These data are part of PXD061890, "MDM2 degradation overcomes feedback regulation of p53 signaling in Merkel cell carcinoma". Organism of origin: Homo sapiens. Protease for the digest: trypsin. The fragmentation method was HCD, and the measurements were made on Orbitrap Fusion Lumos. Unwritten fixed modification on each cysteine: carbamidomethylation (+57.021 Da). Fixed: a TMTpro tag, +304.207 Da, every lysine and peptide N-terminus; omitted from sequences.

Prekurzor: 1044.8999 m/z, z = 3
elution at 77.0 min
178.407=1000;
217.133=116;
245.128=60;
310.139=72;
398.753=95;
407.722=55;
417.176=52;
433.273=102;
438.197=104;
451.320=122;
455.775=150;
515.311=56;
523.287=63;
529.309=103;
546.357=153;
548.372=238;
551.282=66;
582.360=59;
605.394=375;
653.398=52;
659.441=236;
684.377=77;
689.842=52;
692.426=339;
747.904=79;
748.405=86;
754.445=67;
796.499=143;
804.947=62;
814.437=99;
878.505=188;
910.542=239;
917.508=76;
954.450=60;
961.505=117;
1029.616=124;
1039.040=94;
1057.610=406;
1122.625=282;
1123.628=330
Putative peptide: QLLHNFPPDQLTSSGAPFWSGPK [0.99]
Modifications: only the fixed ones; Calculated mass: 3131.6690 Da; Error: +2.8 ppm; Explained intensity: 69%; Bond coverage: 13 of 22; Observed mass: 3131.678 Da; Order taken from the database: P7-Q10, L11-A16, P17-F18
Annotation:
217.133: internal FP-28
245.128: internal FP
310.139: internal PPD
398.753: b4^2+
433.273: b1
438.197: internal PPDQ
451.320: y1
455.775: b5^2+
529.309: b6^2+
546.357: b2
548.372: y2
551.282: internal PPDQL
605.394: y3
659.441: b3
692.426: y4
747.904: b10^2+
748.405: b10^2+ 13C
796.499: b4
878.505: y5
910.542: b5
961.505: b15-18^2+
1029.616: a6
1057.610: b6
1122.625: y7
1123.628: y7 13C
Likely co-fragmented peptide: GSIHDFPGFDPNQDAEALYTAMK [z=3] - y2 582.360, y3 653.398, y4 754.445, b5 814.437, y5 917.508